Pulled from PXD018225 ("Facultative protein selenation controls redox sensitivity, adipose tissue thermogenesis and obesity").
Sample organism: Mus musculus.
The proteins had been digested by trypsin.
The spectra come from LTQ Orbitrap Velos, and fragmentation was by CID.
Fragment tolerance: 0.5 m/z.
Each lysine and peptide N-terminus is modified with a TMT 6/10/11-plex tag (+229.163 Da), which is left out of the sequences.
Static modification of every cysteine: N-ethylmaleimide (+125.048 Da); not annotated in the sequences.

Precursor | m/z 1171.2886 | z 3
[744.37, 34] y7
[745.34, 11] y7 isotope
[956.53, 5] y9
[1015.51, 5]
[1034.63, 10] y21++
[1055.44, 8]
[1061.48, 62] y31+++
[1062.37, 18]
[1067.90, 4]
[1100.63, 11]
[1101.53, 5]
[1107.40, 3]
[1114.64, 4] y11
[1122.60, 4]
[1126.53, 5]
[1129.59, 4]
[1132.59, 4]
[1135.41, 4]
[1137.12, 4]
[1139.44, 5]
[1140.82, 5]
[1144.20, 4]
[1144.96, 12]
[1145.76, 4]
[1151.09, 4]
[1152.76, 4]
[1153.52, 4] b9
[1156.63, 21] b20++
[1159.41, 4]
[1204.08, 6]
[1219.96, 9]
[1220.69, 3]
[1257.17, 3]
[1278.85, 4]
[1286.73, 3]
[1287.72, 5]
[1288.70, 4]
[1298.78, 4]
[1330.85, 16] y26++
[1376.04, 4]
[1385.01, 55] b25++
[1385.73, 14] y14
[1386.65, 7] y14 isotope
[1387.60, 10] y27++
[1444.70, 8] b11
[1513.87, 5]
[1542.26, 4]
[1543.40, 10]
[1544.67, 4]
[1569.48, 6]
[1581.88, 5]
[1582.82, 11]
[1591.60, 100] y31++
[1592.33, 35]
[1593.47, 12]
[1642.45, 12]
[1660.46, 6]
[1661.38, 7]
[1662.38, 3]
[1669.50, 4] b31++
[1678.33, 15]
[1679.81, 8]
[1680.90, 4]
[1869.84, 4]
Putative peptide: TPPTLLSTLQYPRPSSGTLASASPDWAGPGTR
ID confidence: 90%
Molecular formula: C153[13C]4H248N41[15N]O49
Mass error: +3.7 ppm
Matched intensity: 54%
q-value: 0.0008
Protein's organism: Mus musculus
Observed mass: 3510.844 Da